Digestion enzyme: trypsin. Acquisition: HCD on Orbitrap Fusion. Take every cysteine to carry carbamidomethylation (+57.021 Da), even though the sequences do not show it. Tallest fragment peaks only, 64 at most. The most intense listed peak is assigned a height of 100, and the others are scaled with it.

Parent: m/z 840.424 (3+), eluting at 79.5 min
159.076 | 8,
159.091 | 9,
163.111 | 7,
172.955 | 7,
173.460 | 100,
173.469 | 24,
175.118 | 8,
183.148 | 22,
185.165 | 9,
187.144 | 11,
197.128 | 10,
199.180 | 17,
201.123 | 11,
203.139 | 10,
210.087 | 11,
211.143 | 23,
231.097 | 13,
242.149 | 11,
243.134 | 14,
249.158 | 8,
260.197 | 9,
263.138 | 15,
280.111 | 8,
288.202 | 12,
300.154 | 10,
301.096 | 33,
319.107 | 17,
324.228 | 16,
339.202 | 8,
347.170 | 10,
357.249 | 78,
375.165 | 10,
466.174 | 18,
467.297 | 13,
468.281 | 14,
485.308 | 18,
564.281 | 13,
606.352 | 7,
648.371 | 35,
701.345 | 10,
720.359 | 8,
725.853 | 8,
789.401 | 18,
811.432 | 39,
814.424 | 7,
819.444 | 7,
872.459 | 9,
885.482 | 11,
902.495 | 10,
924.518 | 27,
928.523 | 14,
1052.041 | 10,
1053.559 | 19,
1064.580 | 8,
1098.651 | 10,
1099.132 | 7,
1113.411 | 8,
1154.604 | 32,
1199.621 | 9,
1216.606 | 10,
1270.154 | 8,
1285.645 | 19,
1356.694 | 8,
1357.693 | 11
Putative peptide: ASCFPILTATTAMTELYYQPLK
Match confidence: confident
Modified residues: only the fixed ones
Bonds covered: 14 of 21
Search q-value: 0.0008
Observed mass: 2518.250 Da
Marked peaks: 357.249 y3; 811.432 y6; 648.371 y5; 301.096 b3-H2O; 1154.604 y9; 924.518 y7; 211.143 int PI; 183.148 int PI-CO; 1053.559 y8; 1285.645 y10; 789.401 b7; 466.174 b4; 485.308 y4; 319.107 b3; 324.228 int PIL; 243.134 int EL; 468.281 y4-NH3; 467.297 y4-H2O; 231.097 int TE; 1357.693 y11 M+1; 1216.606 b12-H2O; 260.197 y2; 1356.694 y11; 339.202 int QPL; 720.359 y12-H2O++; 159.076 b2